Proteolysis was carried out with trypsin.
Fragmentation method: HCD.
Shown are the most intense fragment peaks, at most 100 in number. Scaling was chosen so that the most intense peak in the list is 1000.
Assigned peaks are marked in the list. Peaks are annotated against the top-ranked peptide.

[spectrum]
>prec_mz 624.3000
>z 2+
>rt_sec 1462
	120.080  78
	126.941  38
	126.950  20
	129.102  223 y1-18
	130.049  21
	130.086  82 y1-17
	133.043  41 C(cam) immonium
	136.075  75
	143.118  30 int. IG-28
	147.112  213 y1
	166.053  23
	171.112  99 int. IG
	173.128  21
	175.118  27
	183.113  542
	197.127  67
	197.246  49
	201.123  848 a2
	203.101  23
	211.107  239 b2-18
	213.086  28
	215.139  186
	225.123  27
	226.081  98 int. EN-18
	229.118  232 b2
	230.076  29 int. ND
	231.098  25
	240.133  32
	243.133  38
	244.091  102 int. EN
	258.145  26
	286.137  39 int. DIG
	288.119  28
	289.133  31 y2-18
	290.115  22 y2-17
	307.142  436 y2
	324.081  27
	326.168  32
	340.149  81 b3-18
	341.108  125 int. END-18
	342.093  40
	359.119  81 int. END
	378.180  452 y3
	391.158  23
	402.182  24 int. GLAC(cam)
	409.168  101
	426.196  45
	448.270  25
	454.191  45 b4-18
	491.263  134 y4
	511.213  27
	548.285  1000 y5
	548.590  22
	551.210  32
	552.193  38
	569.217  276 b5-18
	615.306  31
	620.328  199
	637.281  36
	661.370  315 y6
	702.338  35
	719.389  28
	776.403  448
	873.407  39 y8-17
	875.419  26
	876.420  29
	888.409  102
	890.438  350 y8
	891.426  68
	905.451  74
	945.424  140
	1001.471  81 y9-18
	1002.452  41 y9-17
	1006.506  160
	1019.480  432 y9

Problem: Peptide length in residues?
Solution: It has 11 residues.

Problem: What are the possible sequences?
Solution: EVENDIGLAC(cam)K
Confidence: very high